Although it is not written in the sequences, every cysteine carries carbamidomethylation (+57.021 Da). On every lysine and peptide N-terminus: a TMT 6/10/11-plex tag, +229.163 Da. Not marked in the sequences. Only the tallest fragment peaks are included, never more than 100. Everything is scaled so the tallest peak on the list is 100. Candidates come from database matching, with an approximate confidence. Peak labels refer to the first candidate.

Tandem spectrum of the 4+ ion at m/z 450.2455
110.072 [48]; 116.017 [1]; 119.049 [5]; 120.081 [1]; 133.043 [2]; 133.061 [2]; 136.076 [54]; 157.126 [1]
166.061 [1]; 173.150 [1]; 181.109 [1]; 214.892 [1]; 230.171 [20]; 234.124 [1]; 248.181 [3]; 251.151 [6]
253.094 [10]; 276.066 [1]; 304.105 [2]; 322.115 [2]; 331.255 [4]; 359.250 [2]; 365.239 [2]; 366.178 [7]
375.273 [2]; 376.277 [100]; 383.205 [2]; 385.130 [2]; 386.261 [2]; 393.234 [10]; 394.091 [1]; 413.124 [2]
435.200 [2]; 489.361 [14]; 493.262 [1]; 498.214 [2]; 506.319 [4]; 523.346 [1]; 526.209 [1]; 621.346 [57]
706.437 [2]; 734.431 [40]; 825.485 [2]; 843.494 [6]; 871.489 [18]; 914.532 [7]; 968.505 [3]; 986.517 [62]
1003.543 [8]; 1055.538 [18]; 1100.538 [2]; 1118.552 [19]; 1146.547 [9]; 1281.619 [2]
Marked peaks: 376.277 [y1 +K] | 489.361 [y2 +L] | 393.234 [b1 +Y] | 506.319 [b2 +L] | 621.346 [b3 +D] | 734.431 [b4 +L] | 871.489 [b5 +H] | 986.517 [b6 +D] | 1146.547 [b7 +C] | 359.250 [y1-NH3] | 968.505 [b6-H2O] | 365.239 [a1] | 706.437 [a4] | 843.494 [a5] | 1118.552 [a7] | 251.151 [int. LH] | 253.094 [int. HD] | 276.066 [int. DC] | 366.178 [int. DLH] | 413.124 [int. HDC] | 526.209 [int. LHDC] | 110.072 [immonium H] | 133.043 [immonium C(cam)] | 136.076 [immonium Y] | 230.171 [cleaved tag]
Candidate peptides:
* YLDLHDCYLK: 99%
PTMs: only the fixed ones | Formula: C77[13C]8H130N16[15N]2O22S | Calculated mass: 1796.9537 Da | Error: -0.4 ppm | Share of listed intensity explained: 86% | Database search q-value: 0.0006 | Protein: Splicing factor 3A subunit 3 (SF3A3, Q12874) | Organism: Homo sapiens | Observed mass: 1796.953 Da

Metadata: Organism(s): Homo sapiens. The sample: strain: iPSC line with NKX2-1 GFP and SFTPC tdTomato reporters; material: iPSC-derived alveolar epithelial type 2 cells; genotype: doxycycline-inducible KRAS G12D in AAVS1; extract: whole proteome; tmt mix: doxycycline vs vehicle. Protease used: trypsin. The measurements were made on Q Exactive HF-X. These are deconvoluted peaks, so an ion of higher charge, the precursor included, can appear at its 1+ m/z.